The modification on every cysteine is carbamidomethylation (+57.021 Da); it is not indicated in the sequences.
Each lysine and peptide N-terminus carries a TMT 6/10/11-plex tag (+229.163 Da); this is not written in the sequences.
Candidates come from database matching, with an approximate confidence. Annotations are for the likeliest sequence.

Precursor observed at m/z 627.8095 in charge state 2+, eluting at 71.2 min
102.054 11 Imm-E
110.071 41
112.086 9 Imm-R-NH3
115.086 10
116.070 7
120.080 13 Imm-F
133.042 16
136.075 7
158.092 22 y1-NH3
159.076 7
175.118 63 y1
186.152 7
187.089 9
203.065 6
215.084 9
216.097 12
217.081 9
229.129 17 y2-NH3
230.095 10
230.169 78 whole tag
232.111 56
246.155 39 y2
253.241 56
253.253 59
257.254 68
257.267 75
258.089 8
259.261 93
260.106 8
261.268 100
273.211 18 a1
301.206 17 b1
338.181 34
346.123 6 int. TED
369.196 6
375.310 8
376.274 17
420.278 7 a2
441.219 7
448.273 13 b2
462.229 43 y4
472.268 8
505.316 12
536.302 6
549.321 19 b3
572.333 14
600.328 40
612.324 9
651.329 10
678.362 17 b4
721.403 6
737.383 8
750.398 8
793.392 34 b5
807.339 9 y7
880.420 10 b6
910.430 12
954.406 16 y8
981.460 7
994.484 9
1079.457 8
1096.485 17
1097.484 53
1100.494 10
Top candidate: AFTEDSEAR
Conf.: 99%
Modified residues: only the fixed ones
Elemental formula: C50[13C]4H84N13[15N]O20
Mass error: -3.7 ppm
Explained intensity: 32%
Bonds covered: 8 of 8

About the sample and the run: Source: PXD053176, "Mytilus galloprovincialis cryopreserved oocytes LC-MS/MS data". In terms of species, the sample is from Mytilus galloprovincialis. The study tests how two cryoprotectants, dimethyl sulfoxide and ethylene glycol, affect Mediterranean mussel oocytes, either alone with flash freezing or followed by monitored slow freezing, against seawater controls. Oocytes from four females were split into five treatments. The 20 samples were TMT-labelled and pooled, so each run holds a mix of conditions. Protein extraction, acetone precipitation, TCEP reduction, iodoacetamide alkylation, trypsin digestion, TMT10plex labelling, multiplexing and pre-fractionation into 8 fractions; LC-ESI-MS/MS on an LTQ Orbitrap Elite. Sample conditions: material: oocytes; multiplexed conditions: seawater control, DMSO 1.5 M, ethylene glycol 1.5 M, each cryoprotectant with flash freezing or monitored slow freezing; fraction: 1. Protein cleavage by trypsin. Data acquired on LTQ Orbitrap Elite.